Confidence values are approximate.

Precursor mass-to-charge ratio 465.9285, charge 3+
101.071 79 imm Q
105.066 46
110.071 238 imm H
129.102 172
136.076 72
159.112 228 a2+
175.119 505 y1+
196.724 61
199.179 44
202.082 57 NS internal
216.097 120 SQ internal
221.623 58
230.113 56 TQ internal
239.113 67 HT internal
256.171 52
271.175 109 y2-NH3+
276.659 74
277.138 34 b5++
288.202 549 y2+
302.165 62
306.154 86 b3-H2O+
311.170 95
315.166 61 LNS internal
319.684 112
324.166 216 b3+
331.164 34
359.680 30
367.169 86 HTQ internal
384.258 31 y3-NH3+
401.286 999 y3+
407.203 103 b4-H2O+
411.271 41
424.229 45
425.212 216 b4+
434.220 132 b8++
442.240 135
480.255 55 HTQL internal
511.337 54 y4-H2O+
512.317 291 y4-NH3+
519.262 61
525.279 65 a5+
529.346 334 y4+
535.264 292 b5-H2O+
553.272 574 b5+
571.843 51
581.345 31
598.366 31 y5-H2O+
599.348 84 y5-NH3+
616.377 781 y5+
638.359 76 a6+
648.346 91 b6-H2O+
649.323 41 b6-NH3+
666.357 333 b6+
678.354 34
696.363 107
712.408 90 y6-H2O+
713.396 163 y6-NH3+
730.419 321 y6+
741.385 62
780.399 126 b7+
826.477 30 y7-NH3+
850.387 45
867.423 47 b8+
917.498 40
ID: SVHTQLNSQIIR
Certainty: firm, 99%
PTMs: none
Calculated mass: 1394.7630 Da
Mass error: +0.5 ppm
Bonds covered: 9 of 11
From protein: Heme oxygenase-like protein (SMACR_02567, A0A8S8ZVN9)
Order not shown by the fragments: S1-H3

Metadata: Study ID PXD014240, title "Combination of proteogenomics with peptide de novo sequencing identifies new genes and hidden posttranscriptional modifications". The sample originates from Sordaria macrospora. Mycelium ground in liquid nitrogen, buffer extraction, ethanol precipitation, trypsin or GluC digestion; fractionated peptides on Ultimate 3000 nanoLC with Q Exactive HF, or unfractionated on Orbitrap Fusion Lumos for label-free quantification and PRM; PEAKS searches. Sample details: strain: R19027 (wild type); genotype: wild type; genome: PRJNA391581; material: mycelium; time: 7 days; medium: BMM liquid medium; method: trypsin digestion, pH 8. Digest: trypsin.